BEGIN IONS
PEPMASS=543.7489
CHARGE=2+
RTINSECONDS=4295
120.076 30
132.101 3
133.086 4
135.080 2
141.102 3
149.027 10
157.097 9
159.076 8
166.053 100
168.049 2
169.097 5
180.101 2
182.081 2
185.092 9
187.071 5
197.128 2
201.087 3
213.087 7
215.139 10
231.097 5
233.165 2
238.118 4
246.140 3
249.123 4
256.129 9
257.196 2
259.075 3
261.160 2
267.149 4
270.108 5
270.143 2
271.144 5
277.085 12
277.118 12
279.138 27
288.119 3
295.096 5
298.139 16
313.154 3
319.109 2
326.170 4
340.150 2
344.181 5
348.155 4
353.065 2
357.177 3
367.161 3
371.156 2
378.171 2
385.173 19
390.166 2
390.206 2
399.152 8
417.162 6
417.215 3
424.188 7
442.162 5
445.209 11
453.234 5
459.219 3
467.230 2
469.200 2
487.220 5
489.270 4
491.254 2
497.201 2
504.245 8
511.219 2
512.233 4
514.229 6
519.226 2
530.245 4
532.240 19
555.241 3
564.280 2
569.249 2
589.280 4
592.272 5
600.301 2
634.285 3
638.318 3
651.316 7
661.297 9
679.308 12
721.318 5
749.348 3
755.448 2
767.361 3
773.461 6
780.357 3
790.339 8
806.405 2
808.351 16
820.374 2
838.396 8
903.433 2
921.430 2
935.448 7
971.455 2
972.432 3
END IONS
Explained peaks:
  141.102 internal-PA-CO
  157.097 a2
  166.053 y1
  169.097 internal-PA
  185.092 b2
  201.087 internal-AE
  215.139 y2-CH4SO
  238.118 b3-H2O
  249.123 internal-EF-CO
  256.129 b3
  277.118 internal-EF
  279.138 y2
  298.139 internal-PAE
  344.181 y3-CH4SO
  348.155 internal-AEF
  357.177 a4
  367.161 b4-H2O
  385.173 b4
  390.166 y3-H2O
  424.188 internal-EFF
  445.209 internal-PAEF
  504.245 a5
  514.229 b5-H2O
  532.240 b5
  592.272 internal-PAEFF
  638.318 y5-CH4SO
  651.316 a6
  661.297 b6-H2O
  679.308 b6
  721.318 internal-PAEFFE
  767.361 y6-CH4SO
  780.357 a7
  790.339 b7-H2O
  808.351 b7
  838.396 y7-CH4SO
  921.430 b8
  935.448 y8-CH4SO
Likeliest peptide: SPAEFFELM(ox) (0.99)
Calculated monoisotopic mass: 1085.4739 Da | Cleavages seen: 7 of 8 | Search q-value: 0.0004 | Source protein: CDP-diacylglycerol--glycerol-3-phosphate 3-phosphatidyltransferase, mitochondrial (PGS1, Q32NB8) | Observed mass: 1085.483 Da
Apparently also in the isolation window: DATEIIFEM(ox)/2 at m/z 542.75, with b2 187.071, b3 288.119, y2 295.096, b4 417.162, y3 442.162, b5 530.245

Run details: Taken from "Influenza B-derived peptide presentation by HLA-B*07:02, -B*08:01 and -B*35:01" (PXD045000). Sample species: Homo sapiens. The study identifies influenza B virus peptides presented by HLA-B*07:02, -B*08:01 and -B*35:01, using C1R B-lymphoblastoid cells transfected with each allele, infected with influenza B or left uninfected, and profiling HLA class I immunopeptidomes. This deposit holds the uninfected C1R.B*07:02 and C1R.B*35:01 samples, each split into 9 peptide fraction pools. Sample conditions: strain: C1R.B*35:01; material: B-lymphoblastoid cells; genotype: transfected with HLA-B*35:01; treatment: uninfected; extract: HLA class I peptides immunopurified with W6/32 antibody; fraction: pool 5. Digestion enzyme: none used. Analysis was carried out on Q Exactive.